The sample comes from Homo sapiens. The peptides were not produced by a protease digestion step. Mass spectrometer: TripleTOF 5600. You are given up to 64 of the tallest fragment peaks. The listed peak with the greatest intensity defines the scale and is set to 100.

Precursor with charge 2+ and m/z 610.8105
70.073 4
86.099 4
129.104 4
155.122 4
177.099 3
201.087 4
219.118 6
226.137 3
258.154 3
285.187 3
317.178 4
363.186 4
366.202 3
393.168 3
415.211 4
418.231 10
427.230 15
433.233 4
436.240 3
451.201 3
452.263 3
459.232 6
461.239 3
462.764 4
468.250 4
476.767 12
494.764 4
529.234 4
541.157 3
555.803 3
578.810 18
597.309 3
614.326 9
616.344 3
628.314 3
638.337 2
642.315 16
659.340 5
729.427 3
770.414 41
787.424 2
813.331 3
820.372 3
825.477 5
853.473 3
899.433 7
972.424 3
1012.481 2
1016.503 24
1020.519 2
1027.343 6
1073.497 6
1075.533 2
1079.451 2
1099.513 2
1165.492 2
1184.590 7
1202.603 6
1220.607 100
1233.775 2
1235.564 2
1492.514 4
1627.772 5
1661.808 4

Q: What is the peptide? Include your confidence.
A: REENLKM(ox)VW, probability 0.98

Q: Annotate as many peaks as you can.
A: 1220.607 (p), 770.414 (b6), 1016.503 (b8), 578.810 (p-CH4SO(2+)), 642.315 (b5), 614.326 (a5), 899.433 (b7-H2O), 459.232 (b7(2+)), 529.234 (b4), 86.099 (imm(L/I)), 451.201 (y3), 258.154 (a2)